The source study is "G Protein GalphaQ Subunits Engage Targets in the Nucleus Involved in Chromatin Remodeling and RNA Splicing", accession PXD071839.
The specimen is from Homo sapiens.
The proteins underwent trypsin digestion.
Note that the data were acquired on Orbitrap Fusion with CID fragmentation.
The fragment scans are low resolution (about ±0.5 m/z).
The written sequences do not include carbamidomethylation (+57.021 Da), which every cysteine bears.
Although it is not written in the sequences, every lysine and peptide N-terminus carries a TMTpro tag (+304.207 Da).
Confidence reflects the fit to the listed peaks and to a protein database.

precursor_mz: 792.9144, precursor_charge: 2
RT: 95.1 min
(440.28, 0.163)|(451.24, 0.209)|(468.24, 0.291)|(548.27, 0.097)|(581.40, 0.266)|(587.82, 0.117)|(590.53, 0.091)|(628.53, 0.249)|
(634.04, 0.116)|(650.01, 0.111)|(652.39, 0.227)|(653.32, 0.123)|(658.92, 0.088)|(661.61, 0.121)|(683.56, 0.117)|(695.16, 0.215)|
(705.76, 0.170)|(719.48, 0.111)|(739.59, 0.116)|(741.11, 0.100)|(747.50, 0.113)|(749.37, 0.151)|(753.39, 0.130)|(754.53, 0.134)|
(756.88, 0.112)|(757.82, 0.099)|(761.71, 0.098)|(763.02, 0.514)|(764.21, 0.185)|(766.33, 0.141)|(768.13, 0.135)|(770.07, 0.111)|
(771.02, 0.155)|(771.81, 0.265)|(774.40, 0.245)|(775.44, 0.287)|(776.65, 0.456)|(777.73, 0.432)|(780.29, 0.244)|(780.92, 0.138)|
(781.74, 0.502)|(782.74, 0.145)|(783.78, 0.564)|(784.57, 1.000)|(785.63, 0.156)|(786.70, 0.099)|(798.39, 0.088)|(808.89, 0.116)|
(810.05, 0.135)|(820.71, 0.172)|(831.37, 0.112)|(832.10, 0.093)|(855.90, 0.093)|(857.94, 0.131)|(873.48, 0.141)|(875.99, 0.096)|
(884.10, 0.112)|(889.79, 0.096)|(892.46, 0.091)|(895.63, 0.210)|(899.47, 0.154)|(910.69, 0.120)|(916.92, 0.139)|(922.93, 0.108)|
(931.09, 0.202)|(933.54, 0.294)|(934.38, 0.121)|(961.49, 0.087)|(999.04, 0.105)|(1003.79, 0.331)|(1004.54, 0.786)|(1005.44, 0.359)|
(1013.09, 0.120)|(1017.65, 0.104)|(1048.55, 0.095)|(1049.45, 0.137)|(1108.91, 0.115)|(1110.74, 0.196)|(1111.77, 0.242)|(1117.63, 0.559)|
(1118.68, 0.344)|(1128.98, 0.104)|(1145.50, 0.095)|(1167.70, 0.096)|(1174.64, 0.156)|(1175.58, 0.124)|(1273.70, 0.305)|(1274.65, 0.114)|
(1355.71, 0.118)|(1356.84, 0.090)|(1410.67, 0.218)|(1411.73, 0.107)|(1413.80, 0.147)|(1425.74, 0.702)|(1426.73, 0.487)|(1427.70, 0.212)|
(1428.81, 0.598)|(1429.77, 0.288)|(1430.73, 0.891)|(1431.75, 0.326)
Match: YLANMNYVHR
Reliability: 99%
Cleavages seen: 6 of 9 | Taxon: Homo sapiens | Observed mass: 1583.814 Da
Assigned peaks: 1004.54 y8 | 783.78 precursor-H2O 2+ | 1117.63 y9 | 1005.44 y8 M+1 | 1118.68 y9 M+1 | 1273.70 b8 | 933.54 y7 | 468.24 b1 | 581.40 b2 | 652.39 b3 | 1410.67 b9 | 440.28 a1 | 1174.64 b7 | 749.37 b4-NH3 | 1175.58 b7 M+1 | 653.32 b3 M+1 | 934.38 y7 M+1 | 1274.65 b8 M+1 | 1411.73 b9 M+1